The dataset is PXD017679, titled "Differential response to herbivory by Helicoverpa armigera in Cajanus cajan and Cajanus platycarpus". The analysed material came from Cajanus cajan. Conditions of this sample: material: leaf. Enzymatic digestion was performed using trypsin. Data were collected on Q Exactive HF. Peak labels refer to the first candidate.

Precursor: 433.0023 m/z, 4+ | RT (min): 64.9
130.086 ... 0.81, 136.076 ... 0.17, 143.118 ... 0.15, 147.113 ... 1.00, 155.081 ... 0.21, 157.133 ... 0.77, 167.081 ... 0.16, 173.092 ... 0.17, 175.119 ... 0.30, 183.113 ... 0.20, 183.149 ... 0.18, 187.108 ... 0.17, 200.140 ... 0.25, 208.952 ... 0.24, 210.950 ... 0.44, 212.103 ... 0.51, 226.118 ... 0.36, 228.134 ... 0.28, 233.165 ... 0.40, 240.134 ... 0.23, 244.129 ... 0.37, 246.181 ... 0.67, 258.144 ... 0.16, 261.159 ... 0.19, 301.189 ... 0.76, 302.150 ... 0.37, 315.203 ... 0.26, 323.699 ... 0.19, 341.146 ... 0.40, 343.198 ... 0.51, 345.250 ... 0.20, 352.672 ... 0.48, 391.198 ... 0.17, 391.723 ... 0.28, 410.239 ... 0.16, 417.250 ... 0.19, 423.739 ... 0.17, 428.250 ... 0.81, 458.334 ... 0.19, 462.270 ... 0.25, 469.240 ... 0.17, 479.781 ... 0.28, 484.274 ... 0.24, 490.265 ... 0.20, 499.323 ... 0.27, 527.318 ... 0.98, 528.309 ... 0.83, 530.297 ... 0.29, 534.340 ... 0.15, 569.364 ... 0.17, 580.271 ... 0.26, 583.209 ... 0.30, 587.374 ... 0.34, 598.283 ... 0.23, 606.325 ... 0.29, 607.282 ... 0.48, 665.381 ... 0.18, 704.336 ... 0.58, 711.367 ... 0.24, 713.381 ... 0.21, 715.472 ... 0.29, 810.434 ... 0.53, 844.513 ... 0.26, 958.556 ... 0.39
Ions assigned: 130.086 (y1-NH3) | 147.113 (y1) | 157.133 (a2) | 246.181 (y2) | 341.146 (internal-PNE) | 343.198 (internal-KDV) | 345.250 (y3) | 410.239 (b4-H2O) | 428.250 (b4) | 458.334 (y4) | 469.240 (internal-PNEK) | 479.781 (y8^2) | 490.265 (internal-KDVF) | 499.323 (a5) | 527.318 (b5) | 528.309 (y9^2) | 569.364 (y5-H2O) | 587.374 (y5) | 598.283 (internal-PNEKE) | 711.367 (internal-PNEKEL) | 715.472 (y6) | 844.513 (y7) | 958.556 (y8)
Interpretation: AIKDVFPNEKELVVK
Confidence: confident, 99%
Molecular formula: C80H133N19O23 | Mass error: -1.2 ppm | Bond coverage: 11 of 14 | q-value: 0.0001 | Protein match: Succinate--CoA ligase [ADP-forming] subunit beta, mitochondrial (KK1_006815, A0A151U4C2) | Protein positions: 61-75 | Protein's organism: Cajanus cajan | Observed mass: 1727.980 Da | Residues the ladder does not order: A1-D4